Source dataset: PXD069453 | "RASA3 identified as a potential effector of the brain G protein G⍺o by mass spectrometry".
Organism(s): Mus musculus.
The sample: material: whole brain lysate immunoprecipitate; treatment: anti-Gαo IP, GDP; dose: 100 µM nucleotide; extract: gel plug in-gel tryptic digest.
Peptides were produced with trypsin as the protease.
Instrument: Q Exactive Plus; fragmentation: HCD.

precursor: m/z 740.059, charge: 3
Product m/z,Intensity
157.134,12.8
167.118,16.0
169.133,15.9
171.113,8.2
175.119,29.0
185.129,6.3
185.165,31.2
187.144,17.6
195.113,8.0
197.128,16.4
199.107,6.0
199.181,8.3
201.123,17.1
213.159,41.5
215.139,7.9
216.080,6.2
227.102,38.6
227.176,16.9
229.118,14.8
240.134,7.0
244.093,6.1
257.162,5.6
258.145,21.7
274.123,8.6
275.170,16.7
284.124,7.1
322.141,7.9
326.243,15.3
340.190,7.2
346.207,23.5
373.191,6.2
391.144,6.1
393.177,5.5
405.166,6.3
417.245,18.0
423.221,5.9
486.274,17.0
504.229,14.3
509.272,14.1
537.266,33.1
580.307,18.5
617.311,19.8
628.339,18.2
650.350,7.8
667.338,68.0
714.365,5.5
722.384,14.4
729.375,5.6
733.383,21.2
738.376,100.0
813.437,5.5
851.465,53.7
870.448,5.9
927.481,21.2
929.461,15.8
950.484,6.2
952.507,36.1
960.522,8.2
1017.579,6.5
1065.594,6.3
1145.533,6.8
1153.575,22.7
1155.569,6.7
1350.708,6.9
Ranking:
  VLIC(+57.02)MPVGGPELTLASYAAQK - 99%
Share of listed intensity explained: 72%
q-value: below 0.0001
From protein: Phosphatase and actin regulator 1 (Phactr1, Q2M3X8)
Species: Mus musculus
Measured neutral mass: 2217.155 Da
Identified fragments: 275.170 y2, 346.207 y3, 417.245 y4, 580.307 y5, 667.338 y6, 738.376 y7, 851.465 y8, 952.507 y9, 1065.594 y10, 213.159 b2, 326.243 b3, 486.274 b4, 617.311 b5, 714.365 b6, 813.437 b7, 870.448 b8, 927.481 b9, 1153.575 b11, 257.162 y2-18, 258.145 y2-17, 185.165 a2, 157.134 int. LA-28, 169.133 int. PV-28, 185.129 int. LA, 187.144 int. LT-28, 197.128 int. PV, 199.107 int. PE-28, 199.181 int. LI-28, 215.139 int. LT, 227.102 int. PE, 227.176 int. LI, 274.123 int. IC(+57.02), 284.124 int. GPE, 322.141 int. ASY, 393.177 int. ASYA, 537.266 int. PVGGPE